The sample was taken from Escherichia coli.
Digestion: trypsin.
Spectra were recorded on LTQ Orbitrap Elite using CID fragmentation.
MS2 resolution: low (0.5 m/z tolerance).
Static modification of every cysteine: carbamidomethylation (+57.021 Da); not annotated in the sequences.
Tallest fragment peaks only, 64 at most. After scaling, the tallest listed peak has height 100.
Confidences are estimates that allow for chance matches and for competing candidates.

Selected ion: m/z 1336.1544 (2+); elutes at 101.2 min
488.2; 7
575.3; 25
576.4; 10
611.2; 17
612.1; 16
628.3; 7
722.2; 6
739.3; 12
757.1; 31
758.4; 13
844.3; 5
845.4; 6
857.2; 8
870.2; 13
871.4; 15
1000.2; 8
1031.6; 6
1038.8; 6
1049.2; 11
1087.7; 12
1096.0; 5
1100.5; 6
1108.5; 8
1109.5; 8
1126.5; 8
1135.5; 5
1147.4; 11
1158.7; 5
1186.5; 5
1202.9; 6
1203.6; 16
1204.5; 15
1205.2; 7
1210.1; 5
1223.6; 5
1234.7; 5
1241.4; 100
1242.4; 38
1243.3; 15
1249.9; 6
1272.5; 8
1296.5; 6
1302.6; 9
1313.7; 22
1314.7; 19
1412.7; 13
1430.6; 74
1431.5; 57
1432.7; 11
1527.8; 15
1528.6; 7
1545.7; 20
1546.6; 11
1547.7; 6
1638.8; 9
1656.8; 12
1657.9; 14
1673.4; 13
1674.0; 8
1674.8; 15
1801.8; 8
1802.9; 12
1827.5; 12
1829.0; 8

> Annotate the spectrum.
575.3 → y5+
844.3 → y8+
1000.2 → y9+
1147.4 → y10+
1234.7 → y11+
1430.6 → y13+
1545.7 → y14+
1801.8 → y16+
611.2 → b5+
739.3 → b6+
870.2 → b7+
1126.5 → b9+
1241.4 → b10+
1049.2 → b18++
1313.7 → y12-H2O+
1412.7 → y13-H2O+
722.2 → b6-NH3+
1108.5 → b9-H2O+
576.4 → y5+ 13C
1242.4 → b10+ 13C
1314.7 → y12-H2O+ 13C
1431.5 → y13+ 13C
1546.6 → y14+ 13C

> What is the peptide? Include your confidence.
(pyro)-QLEQEQMKQDVPSFRPGDTVEVK
Estimated probability: 90%